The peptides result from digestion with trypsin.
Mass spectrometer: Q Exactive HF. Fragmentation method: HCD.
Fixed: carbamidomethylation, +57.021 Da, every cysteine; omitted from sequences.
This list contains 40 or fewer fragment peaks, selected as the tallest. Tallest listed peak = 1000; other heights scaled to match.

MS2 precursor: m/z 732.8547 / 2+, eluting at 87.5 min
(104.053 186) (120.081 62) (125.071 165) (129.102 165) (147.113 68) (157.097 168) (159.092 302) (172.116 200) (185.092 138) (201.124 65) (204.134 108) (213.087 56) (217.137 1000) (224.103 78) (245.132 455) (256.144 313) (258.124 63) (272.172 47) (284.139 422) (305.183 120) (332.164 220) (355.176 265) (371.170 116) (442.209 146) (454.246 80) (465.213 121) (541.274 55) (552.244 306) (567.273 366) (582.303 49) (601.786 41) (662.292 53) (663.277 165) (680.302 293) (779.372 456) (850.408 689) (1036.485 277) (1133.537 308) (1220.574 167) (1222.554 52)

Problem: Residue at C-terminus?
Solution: K, that is, lysine.

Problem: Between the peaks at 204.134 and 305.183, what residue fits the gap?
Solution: The peaks are 101.049 apart, matching threonine (T) with residue mass 101.048.

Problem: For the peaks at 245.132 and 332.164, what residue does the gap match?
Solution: The separation is 87.032, consistent with serine (S) at residue mass 87.032.

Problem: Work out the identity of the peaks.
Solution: 147.11 y1 +K; 204.13 y2 +G; 305.18 y3 +T; 465.21 y4 +C; 552.24 y5 +S; 680.30 y6 +Q; 779.37 y7 +V; 850.41 y8 +A; 1036.49 y9 +W; 1133.54 y10 +P; 567.27 y10(2+); 1220.57 y11 +S; 245.13 b2 +ML; 332.16 b3 +S; 129.10 y1-H2O; 662.29 y6-H2O; 663.28 y6-NH3; 601.79 y11-H2O(2+); 217.14 a2; 157.10 int SP-CO; 185.09 int SP; 201.12 int LS; 256.14 int PW-CO; 258.12 int WA; 284.14 int PW; 355.18 int PWA; 371.17 int SPW; 442.21 int SPWA; 454.25 int PWAV; 582.30 int PWAVQ; 104.05 imm(M); 159.09 imm(W)

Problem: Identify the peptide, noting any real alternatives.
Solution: MLSPWAVQSCTGK
Est. probability: 99%